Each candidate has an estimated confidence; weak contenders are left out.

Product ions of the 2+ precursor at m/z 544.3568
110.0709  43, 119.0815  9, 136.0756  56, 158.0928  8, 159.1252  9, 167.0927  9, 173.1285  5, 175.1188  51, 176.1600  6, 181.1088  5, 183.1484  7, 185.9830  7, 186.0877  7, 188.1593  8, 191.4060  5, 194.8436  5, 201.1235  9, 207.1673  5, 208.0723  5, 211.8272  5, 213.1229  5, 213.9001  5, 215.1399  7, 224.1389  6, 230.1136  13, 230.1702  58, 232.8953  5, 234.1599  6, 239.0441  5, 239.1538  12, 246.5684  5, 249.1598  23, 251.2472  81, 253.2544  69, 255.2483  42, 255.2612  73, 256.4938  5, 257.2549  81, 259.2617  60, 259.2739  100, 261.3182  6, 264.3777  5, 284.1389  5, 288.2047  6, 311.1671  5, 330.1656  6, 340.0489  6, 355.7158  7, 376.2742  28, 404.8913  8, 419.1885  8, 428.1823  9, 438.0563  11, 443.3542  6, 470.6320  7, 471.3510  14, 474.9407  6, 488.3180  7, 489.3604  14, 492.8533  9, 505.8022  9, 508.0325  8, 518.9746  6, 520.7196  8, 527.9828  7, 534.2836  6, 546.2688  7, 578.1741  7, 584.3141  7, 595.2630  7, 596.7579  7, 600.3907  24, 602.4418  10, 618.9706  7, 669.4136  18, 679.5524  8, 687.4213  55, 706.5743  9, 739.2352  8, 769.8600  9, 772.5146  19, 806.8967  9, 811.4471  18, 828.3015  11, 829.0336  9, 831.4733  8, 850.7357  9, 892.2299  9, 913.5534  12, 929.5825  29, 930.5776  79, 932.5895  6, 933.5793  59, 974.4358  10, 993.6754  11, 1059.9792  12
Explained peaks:
- 175.1188: y1
- 288.2047: y2
- 488.3180: y4
- 471.3510: b2
- 600.3907: b3
- 687.4213: b4
- 158.0928: y1-NH3
- 669.4136: b4-H2O
- 443.3542: a2
- 230.1702: intact tag
Proposed peptide: K[TMT6plex]IESILR
Confidence: weak
Observed mass: 1086.699 Da

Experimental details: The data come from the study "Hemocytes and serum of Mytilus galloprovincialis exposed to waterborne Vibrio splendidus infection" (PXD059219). The sample was prepared from Mytilus galloprovincialis. Enzymatic digestion was performed using trypsin. Instrument | LTQ Orbitrap Elite.